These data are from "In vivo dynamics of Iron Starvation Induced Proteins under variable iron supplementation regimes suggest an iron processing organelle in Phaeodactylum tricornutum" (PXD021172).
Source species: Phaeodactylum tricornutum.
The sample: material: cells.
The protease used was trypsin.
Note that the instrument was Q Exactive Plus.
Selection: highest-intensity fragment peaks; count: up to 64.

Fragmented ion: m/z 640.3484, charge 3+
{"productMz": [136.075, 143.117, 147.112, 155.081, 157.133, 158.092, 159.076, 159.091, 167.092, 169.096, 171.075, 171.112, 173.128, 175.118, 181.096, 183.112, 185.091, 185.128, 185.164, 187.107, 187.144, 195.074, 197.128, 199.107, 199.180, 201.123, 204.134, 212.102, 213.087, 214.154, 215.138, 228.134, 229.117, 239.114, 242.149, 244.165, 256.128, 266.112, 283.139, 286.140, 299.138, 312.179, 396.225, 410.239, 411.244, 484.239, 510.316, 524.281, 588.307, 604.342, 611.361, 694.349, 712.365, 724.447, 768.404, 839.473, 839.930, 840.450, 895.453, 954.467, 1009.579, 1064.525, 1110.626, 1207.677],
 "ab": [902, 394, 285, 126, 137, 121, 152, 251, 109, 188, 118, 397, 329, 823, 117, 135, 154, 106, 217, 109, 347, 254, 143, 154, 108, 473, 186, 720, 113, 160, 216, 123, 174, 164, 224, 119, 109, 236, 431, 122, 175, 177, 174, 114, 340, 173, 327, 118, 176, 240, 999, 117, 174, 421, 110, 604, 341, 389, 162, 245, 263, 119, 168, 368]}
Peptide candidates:
1. NPALQTSPTGLDITVVHR 0.98
PTMs: none | Elemental formula: C83H139N25O27 | Theoretical neutral mass: 1918.0272 Da | Precursor error: -2.0 ppm | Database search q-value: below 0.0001 | From protein: PBP domain-containing protein (PTTT1_LOCUS46460, A0A8J9SEY6) | Position in protein: 154-171 | Organism: Phaeodactylum tricornutum | Neutral mass: 1918.023 Da
Peak assignments: 143.12 internal-GL-28, 157.13 internal-AL-28, 158.09 y_1-17, 159.08 internal-TG, 169.10 internal-PA, 171.11 internal-GL, 173.13 internal-TV-28, 175.12 y_1, 181.10 internal-PT-18, 183.11 internal-TV-18, 185.09 internal-SP, 185.13 internal-AL, 187.14 internal-IT-28, 195.07 b_2-17, 197.13 internal-IT-18, 199.11 internal-PT, 201.12 internal-TV, 212.10 b_2, 214.15 internal-LQ-28, 215.14 internal-IT, 229.12 internal-LD, 242.15 internal-LQ, 256.13 internal-PTG, 266.11 b_3-17, 283.14 b_3, 286.14 internal-TSP, 312.18 y_2, 396.23 b_4, 410.24 internal-PALQ, 411.24 y_3, 484.24 internal-PTGLD, 510.32 y_4, 524.28 b_5, 604.34 y_11^2+, 611.36 y_5, 694.35 b_7-18, 712.37 b_7, 724.45 y_6, 839.47 y_7, 1009.58 y_9, 1110.63 y_10, 1207.68 y_11